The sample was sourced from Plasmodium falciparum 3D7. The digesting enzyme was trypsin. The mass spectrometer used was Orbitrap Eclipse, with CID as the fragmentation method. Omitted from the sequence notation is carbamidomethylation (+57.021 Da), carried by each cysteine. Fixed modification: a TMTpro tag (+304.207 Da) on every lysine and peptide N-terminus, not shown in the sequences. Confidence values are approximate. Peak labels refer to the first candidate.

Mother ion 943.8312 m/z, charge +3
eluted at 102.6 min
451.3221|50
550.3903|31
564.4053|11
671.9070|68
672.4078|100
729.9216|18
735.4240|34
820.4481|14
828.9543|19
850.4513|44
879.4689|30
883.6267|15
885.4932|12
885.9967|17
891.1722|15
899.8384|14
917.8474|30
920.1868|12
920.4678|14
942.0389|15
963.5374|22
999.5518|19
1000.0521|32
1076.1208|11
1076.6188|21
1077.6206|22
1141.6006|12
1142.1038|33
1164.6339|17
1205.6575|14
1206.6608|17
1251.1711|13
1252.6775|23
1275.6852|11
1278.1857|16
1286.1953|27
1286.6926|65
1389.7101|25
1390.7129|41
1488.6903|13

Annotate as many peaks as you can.
y1 (451.3221), y2 (883.6267), y6++ (671.9070), b4 (735.4240), b5 (850.4513), b6 (963.5374), b7 (1076.6188), b8 (1205.6575), b10-H3PO4 (1389.7101), y6++ isotope (672.4078), b7 isotope (1077.6206), b8 isotope (1206.6608), b10-H3PO4 isotope (1390.7129)

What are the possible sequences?
TTLDDIIES(ph)DGCEIKK (prob. 0.99)

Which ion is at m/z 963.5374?
m/z 963.5374: b6, the first 6 residues (TTLDDI), charge 1+.

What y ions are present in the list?
y1, y2 and y6.

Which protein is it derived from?
Hydrolase, putative (PF3D7_1237400, Q8I549), residues 238 to 253.